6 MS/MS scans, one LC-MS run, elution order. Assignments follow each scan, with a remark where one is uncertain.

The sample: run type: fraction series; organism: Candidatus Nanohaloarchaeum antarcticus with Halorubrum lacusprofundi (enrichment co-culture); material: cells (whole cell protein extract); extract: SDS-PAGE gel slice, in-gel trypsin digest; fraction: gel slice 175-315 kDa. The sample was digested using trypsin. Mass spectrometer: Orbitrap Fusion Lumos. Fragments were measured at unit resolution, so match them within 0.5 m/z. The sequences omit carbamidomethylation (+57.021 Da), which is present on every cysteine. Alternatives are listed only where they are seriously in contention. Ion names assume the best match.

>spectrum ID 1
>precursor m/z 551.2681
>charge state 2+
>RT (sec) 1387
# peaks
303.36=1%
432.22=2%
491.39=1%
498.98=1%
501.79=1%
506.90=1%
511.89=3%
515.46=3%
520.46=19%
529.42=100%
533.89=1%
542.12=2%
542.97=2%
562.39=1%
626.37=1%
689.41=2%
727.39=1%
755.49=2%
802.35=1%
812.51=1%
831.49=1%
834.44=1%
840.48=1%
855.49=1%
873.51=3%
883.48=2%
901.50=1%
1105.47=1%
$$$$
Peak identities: none
Rank 1: unassigned

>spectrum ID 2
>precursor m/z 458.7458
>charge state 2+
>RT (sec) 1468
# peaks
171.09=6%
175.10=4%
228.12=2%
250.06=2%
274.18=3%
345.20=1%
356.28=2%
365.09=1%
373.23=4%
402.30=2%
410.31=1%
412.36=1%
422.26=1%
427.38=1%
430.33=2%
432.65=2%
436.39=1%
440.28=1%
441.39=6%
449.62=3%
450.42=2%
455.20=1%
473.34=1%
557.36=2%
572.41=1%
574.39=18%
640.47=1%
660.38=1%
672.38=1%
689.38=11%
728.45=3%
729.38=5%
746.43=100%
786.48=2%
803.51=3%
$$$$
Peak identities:
ion	m/z
y1 +R	175.10
y7	689.38
y8 +G	746.43
b2 +VA	171.09
b3 +G	228.12
y3-H2O	373.23
y8-H2O	728.45
y8-NH3	729.38
a5	356.28
precursor-H2O²⁺	449.62
Rank 1: VAGVGAASER
Probability: 0.70
Runners-up: something else (prob. 0.30)

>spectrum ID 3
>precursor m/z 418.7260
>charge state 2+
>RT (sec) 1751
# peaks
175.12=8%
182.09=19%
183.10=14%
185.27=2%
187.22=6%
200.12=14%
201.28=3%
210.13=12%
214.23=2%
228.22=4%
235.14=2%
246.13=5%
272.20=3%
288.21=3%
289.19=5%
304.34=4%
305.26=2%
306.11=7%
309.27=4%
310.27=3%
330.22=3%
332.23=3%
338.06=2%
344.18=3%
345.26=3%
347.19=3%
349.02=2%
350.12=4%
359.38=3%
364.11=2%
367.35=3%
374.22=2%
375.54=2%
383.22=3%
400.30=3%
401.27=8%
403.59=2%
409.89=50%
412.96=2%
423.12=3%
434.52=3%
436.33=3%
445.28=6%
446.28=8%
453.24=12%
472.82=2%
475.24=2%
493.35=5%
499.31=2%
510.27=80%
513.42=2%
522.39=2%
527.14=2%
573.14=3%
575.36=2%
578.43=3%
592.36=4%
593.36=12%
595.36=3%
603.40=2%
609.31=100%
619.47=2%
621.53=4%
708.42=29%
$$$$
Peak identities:
ion	m/z
y1 +R	175.12
y2 +M	306.11
y3 +F	453.24
y4 +G	510.27
y5 +V	609.31
y6 +V	708.42
b2 +QV	228.22
b2-H2O	210.13
b3-H2O	309.27
a2	200.12
precursor-H2O²⁺	409.89
Rank 1: QVVGFMR
Probability: 0.98

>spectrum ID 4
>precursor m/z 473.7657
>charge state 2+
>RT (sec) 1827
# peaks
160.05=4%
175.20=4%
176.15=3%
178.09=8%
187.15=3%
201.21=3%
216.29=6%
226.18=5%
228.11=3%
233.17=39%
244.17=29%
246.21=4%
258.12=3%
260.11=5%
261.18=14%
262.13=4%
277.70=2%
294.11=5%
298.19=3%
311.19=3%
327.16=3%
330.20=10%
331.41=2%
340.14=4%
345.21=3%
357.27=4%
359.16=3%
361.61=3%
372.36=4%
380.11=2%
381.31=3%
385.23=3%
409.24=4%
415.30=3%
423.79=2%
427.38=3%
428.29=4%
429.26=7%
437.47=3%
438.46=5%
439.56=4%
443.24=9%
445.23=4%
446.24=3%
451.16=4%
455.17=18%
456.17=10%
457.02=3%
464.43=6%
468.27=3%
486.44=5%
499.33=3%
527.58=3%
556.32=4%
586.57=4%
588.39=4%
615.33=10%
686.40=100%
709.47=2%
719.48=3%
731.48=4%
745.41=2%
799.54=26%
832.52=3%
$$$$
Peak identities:
ion	m/z
y2 +PK	244.17
y3 +L	357.27
y5 +EE	615.33
y6 +A	686.40
y7 +L	799.54
b2 +FL	261.18
y2-H2O	226.18
y4-H2O	468.27
b4-H2O	443.24
a2	233.17
Rank 1: FLAEELPK
Probability: 0.95

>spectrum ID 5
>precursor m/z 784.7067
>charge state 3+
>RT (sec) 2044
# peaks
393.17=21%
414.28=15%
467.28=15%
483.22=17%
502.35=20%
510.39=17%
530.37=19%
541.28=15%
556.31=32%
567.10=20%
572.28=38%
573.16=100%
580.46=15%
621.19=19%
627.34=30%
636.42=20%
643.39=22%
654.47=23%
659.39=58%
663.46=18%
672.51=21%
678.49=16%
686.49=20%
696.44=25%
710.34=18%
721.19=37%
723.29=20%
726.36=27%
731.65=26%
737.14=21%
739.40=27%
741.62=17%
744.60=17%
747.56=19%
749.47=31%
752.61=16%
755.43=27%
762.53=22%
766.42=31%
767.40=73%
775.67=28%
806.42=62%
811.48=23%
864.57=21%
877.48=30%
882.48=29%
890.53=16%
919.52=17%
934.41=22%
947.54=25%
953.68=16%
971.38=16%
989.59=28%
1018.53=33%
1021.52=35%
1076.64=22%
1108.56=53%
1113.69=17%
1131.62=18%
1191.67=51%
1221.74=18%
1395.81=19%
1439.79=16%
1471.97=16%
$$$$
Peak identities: none
Rank 1: no reliable match

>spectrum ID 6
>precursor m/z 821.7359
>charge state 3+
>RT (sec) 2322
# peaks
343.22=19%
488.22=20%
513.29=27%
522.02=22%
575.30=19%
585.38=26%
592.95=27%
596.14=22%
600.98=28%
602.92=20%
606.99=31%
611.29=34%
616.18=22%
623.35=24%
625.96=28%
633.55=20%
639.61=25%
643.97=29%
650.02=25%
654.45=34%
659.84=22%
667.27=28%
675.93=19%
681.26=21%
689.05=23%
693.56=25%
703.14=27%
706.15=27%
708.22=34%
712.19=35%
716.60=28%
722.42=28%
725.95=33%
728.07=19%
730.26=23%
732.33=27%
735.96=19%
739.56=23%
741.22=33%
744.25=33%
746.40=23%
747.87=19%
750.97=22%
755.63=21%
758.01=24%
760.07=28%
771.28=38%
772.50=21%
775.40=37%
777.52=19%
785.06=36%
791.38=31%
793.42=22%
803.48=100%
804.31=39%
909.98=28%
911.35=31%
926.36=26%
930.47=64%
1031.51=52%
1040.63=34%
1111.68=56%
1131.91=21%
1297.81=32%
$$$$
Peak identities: none
Rank 1: none found